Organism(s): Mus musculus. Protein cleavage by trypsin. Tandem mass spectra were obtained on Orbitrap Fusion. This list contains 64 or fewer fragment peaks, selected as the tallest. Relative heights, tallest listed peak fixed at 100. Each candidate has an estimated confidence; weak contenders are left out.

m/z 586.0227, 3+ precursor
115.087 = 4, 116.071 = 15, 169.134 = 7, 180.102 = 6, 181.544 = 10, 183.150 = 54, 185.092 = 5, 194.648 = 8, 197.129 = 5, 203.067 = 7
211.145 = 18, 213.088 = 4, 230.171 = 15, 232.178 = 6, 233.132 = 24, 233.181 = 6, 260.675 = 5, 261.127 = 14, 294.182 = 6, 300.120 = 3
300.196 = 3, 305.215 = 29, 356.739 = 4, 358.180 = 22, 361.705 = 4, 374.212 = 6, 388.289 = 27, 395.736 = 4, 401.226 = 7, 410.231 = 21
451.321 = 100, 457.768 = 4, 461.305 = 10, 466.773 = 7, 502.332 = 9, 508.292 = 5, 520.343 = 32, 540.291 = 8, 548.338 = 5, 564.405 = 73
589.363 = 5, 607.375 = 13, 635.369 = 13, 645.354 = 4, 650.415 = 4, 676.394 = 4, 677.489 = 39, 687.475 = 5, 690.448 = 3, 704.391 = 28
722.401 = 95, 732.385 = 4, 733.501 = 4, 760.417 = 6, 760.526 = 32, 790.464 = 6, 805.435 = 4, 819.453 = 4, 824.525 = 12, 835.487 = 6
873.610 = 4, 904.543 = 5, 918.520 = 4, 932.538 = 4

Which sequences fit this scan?
- SK(+304.21)SDPIM(+15.99)LLK(+304.21)	0.99

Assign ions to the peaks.
PI-28 internal = 183.150, DP-28 internal = 185.092, SD internal = 203.067, PI internal = 211.145, DP internal = 213.088, IM(+15.99)-28 internal = 233.132, b2^2 = 260.675, IM(+15.99) internal = 261.127, SDP internal = 300.120, cleaved tag = 305.215, PIM(+15.99) internal = 358.180, b4^2 = 361.705, IM(+15.99)L internal = 374.212, b5-18^2 = 401.226, b5^2 = 410.231, y1 = 451.321, b6-18^2 = 457.768, b6^2 = 466.773, b2-18 = 502.332, b2 = 520.343, b7^2 = 540.291, y2 = 564.405, b3-18 = 589.363, b3 = 607.375, K(+304.21)SD internal = 635.369, y3 = 677.489, b4-18 = 704.391, b4 = 722.401, y4-64 = 760.526, b5 = 819.453, y4 = 824.525, y5-64 = 873.610, a6 = 904.543, b6 = 932.538